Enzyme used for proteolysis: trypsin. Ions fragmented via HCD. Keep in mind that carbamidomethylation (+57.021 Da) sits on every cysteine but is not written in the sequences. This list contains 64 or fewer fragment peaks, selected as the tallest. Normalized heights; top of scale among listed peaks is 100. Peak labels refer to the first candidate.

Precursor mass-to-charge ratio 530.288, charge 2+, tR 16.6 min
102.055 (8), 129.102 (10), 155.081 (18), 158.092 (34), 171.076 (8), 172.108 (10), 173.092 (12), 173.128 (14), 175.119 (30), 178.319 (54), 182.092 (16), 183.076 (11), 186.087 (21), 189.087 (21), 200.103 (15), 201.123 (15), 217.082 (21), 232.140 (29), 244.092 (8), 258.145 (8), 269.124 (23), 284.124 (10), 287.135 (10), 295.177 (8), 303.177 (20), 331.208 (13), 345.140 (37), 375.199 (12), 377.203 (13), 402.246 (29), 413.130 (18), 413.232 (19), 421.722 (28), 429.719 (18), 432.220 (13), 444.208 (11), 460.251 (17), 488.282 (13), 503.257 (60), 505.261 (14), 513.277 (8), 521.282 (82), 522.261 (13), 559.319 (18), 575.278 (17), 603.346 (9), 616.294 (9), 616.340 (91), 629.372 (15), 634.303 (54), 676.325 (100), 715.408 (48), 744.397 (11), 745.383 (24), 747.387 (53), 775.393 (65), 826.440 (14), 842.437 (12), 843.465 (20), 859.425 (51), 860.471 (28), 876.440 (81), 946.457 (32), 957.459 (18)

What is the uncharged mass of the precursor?
The m/z less the proton mass (1.00728), all multiplied by 2, is 1058.561 Da.

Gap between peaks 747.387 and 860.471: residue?
The gap is 113.084, which matches leucine or isoleucine (L/I), residue mass 113.084.

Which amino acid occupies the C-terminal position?
K, that is, lysine.

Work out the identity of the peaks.
102.055 [Imm-E] | 129.102 [y1-H2O] | 172.108 [a2] | 182.092 [b2-H2O] | 183.076 [b2-NH3] | 200.103 [b2] | 258.145 [y2-H2O] | 295.177 [b3-H2O] | 377.203 [y3] | 505.261 [y4] | 521.282 [precursor-H2O++] | 616.294 [y5-H2O] | 634.303 [y5] | 747.387 [y6] | 860.471 [y7]

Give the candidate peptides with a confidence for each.
#1 QAIIEQTEK - 99%
Apparently also in the isolation window: NATVTDVEGR [z=2] - 175.119 [y1] | 186.087 [b2] | 232.140 [y2] | 287.135 [b3] | 460.251 [y4] | 575.278 [y5] | 676.325 [y6] | 775.393 [y7] | 876.440 [y8]